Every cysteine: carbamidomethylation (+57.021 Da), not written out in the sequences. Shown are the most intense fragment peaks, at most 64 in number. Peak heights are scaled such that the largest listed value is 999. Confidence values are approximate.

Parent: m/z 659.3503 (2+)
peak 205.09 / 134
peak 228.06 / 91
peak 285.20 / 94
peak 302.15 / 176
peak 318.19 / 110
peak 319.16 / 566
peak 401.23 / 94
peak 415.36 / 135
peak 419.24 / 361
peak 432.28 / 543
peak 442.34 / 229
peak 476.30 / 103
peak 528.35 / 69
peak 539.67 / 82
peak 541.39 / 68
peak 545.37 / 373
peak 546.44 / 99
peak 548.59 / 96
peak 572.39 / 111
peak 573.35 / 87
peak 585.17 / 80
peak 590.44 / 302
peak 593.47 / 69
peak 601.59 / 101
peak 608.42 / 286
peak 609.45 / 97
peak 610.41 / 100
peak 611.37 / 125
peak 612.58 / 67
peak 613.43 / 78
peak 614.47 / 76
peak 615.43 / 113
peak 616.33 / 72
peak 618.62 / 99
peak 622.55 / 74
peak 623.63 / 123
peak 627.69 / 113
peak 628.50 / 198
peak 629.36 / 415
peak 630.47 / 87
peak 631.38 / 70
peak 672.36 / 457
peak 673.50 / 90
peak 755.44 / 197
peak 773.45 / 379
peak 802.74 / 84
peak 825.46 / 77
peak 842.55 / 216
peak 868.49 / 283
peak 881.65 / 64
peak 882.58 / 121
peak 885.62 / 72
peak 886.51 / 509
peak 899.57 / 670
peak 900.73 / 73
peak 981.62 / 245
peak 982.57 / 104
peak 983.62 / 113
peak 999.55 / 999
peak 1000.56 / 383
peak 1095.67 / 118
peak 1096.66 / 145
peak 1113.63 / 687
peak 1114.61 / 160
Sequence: GM(+15.99)LTGPVTILNW (high)
PTMs: oxidation on M2; Elemental formula: C60H96N14O17S; Theoretical neutral mass: 1316.6799 Da; Error: +4.7 ppm; Backbone bonds with an ion: 8 of 11; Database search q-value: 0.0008; Measured neutral mass: 1316.686 Da; Peptide ends: one end was not made by the enzyme; Stretches of unproven order: G1-M2, P6-V7, N11-W12
Marked peaks:
- b10, 999.55
- y10, 1113.63
- y8, 899.57
- y2, 319.16
- y3, 432.28
- b9, 886.51
- b7, 672.36
- y5-NH3, 629.36
- y9, 1000.56
- b8, 773.45
- y4, 545.37
- b4, 419.24
- b9-H2O, 868.49
- b10-H2O, 981.62
- y7, 842.55
- b8-H2O, 755.44
- y2-NH3, 302.15
- y10 iso1, 1114.61
- y10-NH3 or b11-NH3, 1096.66
- y1 or b2, 205.09
- y10-H2O or b11-H2O, 1095.67
- b3, 318.19
- b5, 476.30
- y4 iso1, 546.44
- b4-H2O, 401.23
- b7 iso1, 673.50
- y5-NH3 iso1, 630.47
- y7-NH3, 825.46
- y8 iso1, 900.73
- y4-NH3, 528.35
- y8-H2O, 881.65

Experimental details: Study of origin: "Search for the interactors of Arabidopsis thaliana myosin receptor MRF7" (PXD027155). Taxonomy: Arabidopsis thaliana. Sample conditions: strain: Col-0; material: whole seedlings; genotype: overexpression of GFP-ΔMRF7 (lacking DUF593); treatment: GFP-Trap pull-down; time: 2 weeks; medium: half-strength MS agar; extract: GFP-Trap co-immunoprecipitate, in-gel trypsin digest. Enzyme: trypsin. Instrument: LTQ Orbitrap Velos (fragmentation by CID). Fragment m/z values are accurate only to about 0.5.